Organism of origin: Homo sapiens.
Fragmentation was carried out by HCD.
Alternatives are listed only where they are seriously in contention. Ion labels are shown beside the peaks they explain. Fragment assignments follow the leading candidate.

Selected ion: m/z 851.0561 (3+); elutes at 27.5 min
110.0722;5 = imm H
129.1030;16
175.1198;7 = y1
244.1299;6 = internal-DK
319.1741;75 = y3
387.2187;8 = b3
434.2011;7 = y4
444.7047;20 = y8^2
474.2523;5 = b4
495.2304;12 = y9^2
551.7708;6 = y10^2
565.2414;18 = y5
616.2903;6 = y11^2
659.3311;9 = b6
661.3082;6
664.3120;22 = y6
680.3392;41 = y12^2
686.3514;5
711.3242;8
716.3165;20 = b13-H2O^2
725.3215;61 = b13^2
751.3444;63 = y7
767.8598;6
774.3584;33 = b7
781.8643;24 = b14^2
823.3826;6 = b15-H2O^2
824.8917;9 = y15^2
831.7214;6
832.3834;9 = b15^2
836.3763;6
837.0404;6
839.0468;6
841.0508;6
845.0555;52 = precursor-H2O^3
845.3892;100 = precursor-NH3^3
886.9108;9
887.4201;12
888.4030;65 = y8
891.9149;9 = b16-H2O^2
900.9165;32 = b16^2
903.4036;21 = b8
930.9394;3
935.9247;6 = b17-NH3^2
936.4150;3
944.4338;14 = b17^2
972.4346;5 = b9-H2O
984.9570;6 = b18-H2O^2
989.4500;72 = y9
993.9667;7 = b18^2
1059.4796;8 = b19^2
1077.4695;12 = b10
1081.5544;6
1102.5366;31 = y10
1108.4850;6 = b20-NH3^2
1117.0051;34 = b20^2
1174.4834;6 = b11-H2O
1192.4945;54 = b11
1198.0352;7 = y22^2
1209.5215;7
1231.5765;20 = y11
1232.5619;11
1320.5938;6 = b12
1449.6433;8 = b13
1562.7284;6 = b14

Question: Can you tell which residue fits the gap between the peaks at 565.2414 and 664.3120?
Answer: Peak-to-peak difference 99.0706; matches valine (V), residue mass 99.0684.

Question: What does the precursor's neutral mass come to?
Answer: 2550.146 Da [(m/z − 1.00728) × 3].

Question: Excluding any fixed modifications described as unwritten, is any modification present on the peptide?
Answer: No, there is none to report.

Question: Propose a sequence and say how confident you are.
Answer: RMVSGQDESSDKEITHSVMDSGR [confident, 99%]

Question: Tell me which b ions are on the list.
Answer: b3, b4, b6, b7, b8, b10, b11, b12, b13, b14, b15, b16, b17, b18, b19 and b20.

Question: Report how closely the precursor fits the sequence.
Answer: Calculated m/z 851.0552 implies an error of +1.0 ppm.

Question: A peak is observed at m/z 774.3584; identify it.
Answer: The ion b7 gives the peak at m/z 774.3584; it corresponds to the first 7 residues (RMVSGQD), charge 1+.

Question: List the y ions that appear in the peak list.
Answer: y1, y3, y4, y5, y6, y7, y8, y9, y10, y11, y12, y15 and y22.